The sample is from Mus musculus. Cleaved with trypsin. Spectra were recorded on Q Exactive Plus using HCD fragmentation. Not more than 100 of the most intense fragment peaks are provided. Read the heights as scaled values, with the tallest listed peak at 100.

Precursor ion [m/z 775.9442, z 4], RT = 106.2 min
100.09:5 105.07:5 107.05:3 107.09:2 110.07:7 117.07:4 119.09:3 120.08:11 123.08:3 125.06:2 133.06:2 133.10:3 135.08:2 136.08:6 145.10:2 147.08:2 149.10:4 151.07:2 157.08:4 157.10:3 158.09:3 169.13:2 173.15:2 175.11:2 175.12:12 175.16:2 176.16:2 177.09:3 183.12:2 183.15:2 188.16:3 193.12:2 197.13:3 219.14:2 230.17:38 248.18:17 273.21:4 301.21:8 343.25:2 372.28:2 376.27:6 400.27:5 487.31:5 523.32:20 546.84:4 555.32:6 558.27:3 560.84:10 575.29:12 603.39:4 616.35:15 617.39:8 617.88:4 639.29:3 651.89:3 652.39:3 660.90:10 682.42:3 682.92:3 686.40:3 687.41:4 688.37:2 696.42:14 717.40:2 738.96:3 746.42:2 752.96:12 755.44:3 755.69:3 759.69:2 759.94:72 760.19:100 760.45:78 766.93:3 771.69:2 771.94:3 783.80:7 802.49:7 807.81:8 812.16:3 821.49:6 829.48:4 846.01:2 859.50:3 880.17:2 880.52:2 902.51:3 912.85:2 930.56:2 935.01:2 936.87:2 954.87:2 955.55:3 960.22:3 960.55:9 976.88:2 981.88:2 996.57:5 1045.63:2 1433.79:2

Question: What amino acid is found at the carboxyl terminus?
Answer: Arginine, i.e. R.

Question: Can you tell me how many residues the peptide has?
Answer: Peptide length = 22 residues.

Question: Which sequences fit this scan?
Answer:
  [TMT6plex]-AVTDK[TMT6plex]FLSAIVSSVDK[TMT6plex]IPYGM[Oxidation]R [almost certain, 99%]

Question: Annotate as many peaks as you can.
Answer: [(175.12, "y1"), (639.29, "y5"), (555.32, "y7++"), (301.21, "b1"), (400.27, "b2"), (616.35, "b4"), (487.31, "b5++"), (560.84, "b6++"), (660.90, "b8++"), (696.42, "b9++"), (752.96, "b10++"), (802.49, "b11++"), (846.01, "b12++"), (996.57, "b15++"), (783.80, "b16+++"), (821.49, "b17+++"), (158.09, "y1-NH3"), (575.29, "y5-CH4SO"), (688.37, "y6-CH4SO"), (1045.63, "y7-CH4SO"), (523.32, "y7-CH4SO++"), (1433.79, "y11-CH4SO"), (651.89, "b8-H2O++"), (687.41, "b9-H2O++"), (880.52, "b13-H2O++"), (273.21, "a1"), (372.28, "a2"), (759.94, "parent-CH4SO++++"), (771.69, "parent-NH3++++"), (120.08, "imm(F)"), (136.08, "imm(Y)"), (230.17, "intact tag"), (652.39, "b8-H2O++ isotope"), (760.19, "parent-CH4SO++++ isotope"), (760.45, "parent-CH4SO++++ 2nd isotope"), (771.94, "parent-NH3++++ isotope")]